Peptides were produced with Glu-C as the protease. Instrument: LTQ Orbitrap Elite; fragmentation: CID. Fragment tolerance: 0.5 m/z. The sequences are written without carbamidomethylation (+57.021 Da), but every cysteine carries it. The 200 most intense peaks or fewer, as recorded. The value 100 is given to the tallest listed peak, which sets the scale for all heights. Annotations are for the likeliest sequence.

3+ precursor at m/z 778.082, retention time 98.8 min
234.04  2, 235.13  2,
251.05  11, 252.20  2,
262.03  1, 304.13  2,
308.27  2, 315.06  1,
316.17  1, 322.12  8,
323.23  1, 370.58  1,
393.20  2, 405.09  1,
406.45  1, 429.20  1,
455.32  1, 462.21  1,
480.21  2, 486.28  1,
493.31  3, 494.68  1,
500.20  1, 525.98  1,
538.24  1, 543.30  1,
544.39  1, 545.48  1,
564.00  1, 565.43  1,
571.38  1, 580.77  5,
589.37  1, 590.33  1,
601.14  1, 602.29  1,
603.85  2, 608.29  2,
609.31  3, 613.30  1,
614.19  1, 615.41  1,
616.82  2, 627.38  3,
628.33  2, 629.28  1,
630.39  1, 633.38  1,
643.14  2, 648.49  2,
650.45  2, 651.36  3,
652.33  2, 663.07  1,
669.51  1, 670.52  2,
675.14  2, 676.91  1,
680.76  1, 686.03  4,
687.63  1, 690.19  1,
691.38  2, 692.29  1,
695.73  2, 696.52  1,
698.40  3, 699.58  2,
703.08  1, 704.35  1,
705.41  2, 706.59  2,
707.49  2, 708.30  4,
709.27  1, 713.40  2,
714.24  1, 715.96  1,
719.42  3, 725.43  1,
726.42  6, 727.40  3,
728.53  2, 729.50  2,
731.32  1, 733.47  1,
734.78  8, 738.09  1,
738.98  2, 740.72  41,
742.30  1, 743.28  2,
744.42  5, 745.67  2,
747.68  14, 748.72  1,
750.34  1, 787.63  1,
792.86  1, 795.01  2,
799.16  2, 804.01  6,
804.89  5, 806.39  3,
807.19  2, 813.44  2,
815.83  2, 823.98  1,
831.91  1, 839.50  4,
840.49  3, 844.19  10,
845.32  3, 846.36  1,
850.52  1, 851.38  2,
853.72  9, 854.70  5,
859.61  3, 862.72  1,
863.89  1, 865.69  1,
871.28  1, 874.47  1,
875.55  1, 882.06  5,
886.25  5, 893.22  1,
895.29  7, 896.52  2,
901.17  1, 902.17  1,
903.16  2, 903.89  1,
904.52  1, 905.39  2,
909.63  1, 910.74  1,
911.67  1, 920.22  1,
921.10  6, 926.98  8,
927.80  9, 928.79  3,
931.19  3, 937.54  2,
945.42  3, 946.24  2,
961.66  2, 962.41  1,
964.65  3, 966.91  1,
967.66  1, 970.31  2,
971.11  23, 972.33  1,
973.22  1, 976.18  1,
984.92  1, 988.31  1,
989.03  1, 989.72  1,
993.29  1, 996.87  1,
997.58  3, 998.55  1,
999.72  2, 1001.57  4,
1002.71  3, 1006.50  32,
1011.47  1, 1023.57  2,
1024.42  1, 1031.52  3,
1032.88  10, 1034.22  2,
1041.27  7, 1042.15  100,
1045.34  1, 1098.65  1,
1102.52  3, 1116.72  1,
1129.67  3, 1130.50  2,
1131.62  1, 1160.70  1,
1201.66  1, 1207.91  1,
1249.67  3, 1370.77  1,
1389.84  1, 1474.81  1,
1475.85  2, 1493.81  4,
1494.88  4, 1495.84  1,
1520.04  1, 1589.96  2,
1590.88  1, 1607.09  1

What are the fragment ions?
251.05 -> b2, 304.13 -> b3-H2O, 322.12 -> b3, 493.31 -> y5, 609.31 -> b6-H2O, 627.38 -> b6, 726.42 -> b7, 727.40 -> b7 isotope, 740.72 -> y21³⁺, 747.68 -> y14²⁺, 804.01 -> y15²⁺, 806.39 -> y8, 807.19 -> y8 isotope, 813.44 -> b15²⁺, 839.50 -> b8, 844.19 -> y16-H2O²⁺, 853.72 -> y16²⁺, 926.98 -> y17²⁺, 1006.50 -> y19²⁺, 1032.88 -> y20-H2O²⁺ or y20-NH3²⁺, 1493.81 -> y14, 1494.88 -> y14 isotope

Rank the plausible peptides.
IHAASFVLPTFARDVVDKATSS
Probability: 99%
Alternative assignments: none